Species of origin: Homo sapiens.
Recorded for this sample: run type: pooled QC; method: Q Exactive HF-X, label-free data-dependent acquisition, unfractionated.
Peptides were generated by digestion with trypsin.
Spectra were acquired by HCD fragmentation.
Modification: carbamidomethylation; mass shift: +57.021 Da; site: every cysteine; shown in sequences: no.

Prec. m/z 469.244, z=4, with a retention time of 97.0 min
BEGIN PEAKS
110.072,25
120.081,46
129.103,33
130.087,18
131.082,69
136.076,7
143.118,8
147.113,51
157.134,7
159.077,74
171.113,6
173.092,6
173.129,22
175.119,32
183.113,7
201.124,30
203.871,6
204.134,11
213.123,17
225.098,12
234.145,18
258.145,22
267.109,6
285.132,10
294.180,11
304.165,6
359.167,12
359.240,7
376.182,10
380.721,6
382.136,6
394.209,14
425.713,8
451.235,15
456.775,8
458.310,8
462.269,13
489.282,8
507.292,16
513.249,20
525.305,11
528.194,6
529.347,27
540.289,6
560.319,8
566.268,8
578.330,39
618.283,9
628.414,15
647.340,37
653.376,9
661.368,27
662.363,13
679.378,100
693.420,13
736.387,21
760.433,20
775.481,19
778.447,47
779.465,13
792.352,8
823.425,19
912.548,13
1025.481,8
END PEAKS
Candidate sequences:
- LSHPMVAIPEHEALDSK (0.90)
Formula: C82H132N22O26S | Matched intensity: 26% | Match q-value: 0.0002 | Protein: Muscular LMNA-interacting protein (MLIP, Q5VWP3) | Position in protein: 975-991 | Taxon: Homo sapiens | Observed mass: 1872.947 Da
Ions assigned:
BEGIN PEAKS
110.072,25 H immonium
120.081,46 ?
129.103,33 y1-H2O
130.087,18 y1-NH3
131.082,69 ?
136.076,7 ?
143.118,8 ?
147.113,51 y1
157.134,7 ?
159.077,74 ?
171.113,6 ?
173.092,6 ?
173.129,22 a2
175.119,32 ?
183.113,7 b2-H2O
201.124,30 b2
203.871,6 ?
204.134,11 ?
213.123,17 ?
225.098,12 ?
234.145,18 y2
258.145,22 y5-H2O++
267.109,6 ?
285.132,10 ?
294.180,11 ?
304.165,6 ?
359.167,12 ?
359.240,7 ?
376.182,10 ?
380.721,6 ?
382.136,6 ?
394.209,14 ?
425.713,8 ?
451.235,15 ?
456.775,8 ?
458.310,8 ?
462.269,13 ?
489.282,8 ?
507.292,16 ?
513.249,20 y9++
525.305,11 ?
528.194,6 ?
529.347,27 ?
540.289,6 ?
560.319,8 ?
566.268,8 ?
578.330,39 ?
618.283,9 ?
628.414,15 ?
647.340,37 b6-H2O
653.376,9 ?
661.368,27 ?
662.363,13 ?
679.378,100 ?
693.420,13 ?
736.387,21 b7
760.433,20 ?
775.481,19 ?
778.447,47 ?
779.465,13 ?
792.352,8 ?
823.425,19 ?
912.548,13 ?
1025.481,8 y9
END PEAKS
Probably mixed in: IDEHHFVAVALR, 3+, precursor 469.59. Ions: y1 175.12, y3 359.24, y4 458.31, y5 529.35, y6 628.41, y7 775.48, y8 912.55